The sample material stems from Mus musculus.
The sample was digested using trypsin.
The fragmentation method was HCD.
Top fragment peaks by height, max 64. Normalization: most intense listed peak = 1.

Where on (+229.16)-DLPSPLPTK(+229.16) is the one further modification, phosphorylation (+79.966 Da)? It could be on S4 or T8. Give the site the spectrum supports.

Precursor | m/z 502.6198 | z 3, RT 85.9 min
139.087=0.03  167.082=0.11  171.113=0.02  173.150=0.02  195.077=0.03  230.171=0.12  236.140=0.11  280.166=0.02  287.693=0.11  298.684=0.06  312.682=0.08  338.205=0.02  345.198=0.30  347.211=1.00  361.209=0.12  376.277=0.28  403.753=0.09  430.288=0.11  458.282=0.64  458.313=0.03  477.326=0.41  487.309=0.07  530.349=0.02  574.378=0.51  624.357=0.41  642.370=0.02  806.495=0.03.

Site = S4; peptide = (+229.16)-DLPS(+79.97)PLPTK(+229.16). Looking at y3^2 at 287.693, y2 at 477.326 and y3 at 574.378, the match is with S4, not with T8.

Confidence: 99%
Labelled peaks:
ion	m/z
y1	376.277
y2	477.326
y3	574.378
y3^2	287.693
b1	345.198
b2	458.282
b4-H3PO4	624.357
a2	430.288
whole tag	230.171